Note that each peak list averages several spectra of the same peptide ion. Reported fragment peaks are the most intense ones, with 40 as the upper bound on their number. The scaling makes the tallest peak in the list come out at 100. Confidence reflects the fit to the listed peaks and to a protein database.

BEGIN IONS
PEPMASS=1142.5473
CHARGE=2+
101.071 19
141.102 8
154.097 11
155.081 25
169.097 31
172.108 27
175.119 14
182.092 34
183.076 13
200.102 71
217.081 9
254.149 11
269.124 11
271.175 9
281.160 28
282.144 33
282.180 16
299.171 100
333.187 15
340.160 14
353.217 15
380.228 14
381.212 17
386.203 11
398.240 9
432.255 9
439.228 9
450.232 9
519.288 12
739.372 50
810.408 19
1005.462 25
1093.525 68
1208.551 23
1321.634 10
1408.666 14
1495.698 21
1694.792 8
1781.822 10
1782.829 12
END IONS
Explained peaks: 175.119 (y1 +R), 333.187 (y3 +GT), 432.255 (y4 +V), 519.288 (y5 +S), 739.372 (y7 +GY), 810.408 (y8 +A), 200.102 (b2 +QA), 299.171 (b3 +V), 398.240 (b4 +V), 1781.822 (y17-H2O), 182.092 (b2-H2O), 183.076 (b2-NH3), 281.160 (b3-H2O), 282.144 (b3-NH3), 380.228 (b4-H2O), 381.212 (b4-NH3), 101.071 (a1), 172.108 (a2), 271.175 (a3), 386.203 (int VSAQ), 1782.829 (y17-H2O M+1)
Proposed peptide: QAVVSAQSSLDAM(+57.02)EAGYSVGTR (probable)
Mods: carbamidomethylation on M13
Intensity explained: 61%
Bonds covered: 9 of 21
Species: Escherichia coli

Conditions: The sample was taken from Escherichia coli. How were the ions fragmented? By HCD.